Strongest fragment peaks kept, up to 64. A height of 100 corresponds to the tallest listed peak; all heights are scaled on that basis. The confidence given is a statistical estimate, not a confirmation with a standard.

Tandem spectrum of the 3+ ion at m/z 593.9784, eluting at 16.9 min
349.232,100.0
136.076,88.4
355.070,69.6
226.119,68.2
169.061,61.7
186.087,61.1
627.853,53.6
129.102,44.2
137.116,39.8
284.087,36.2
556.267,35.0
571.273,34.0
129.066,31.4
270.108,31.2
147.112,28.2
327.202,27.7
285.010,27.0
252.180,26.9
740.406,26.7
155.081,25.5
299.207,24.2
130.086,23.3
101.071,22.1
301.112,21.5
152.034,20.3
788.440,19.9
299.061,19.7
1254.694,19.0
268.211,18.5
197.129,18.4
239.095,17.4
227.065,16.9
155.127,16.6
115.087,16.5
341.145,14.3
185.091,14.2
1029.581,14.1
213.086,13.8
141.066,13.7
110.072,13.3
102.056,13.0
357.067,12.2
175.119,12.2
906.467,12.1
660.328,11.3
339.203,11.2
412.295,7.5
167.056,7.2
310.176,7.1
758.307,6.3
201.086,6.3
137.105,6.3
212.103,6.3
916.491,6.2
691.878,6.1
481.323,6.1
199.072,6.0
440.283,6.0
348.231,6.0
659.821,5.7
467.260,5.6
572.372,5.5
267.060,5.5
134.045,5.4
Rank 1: GQDPGAPQLQSESK[Label:13C(6)15N(2)]PPK[Label:13C(6)15N(2)]
Probability correct: 99%
Runners-up: nothing close
Mods: a heavy SILAC label on K14 and a heavy SILAC label on K17; Precursor mass error: -0.0 ppm; Matched intensity: 48%; Backbone bonds with an ion: 11 of 16; From protein: G patch domain-containing protein 4 (GPATCH4, Q5T3I0); Species: Homo sapiens; Observed mass: 1778.913 Da
Peak annotations:
mz,ion
155.127,y1+ +K[Label:13C(6)15N(2)]
252.180,y2+ +P
349.232,y3+ +P
175.119,y3++
572.372,y5+ +SK[Label:13C(6)15N(2)]
788.440,y7+ +SE
916.491,y8+ +Q
1029.581,y9+ +L
1254.694,y11+ +PQ
627.853,y11++
691.878,y13++ +GA
740.406,y14++ +P
186.087,b2+ +GQ
301.112,b3+ +D
137.116,y1-H2O+
169.061,b2-NH3+
284.087,b3-NH3+
226.119,int. PGA
270.108,int. DPG
339.203,int. PQL
341.145,int. QDP
467.260,int. PQLQ
101.071,Imm-Q
102.056,Imm-E

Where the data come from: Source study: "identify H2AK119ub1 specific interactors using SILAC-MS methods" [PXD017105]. Derived from Homo sapiens. Sample details: strain: HEK293T; material: nuclear extract pull-down; extract: mononucleosome pull-down, in-gel digest; bait: H2AK119ub1 mononucleosome and unmodified H2A mononucleosome mixed. The proteins were cleaved with trypsin. Measured on Q Exactive (HCD).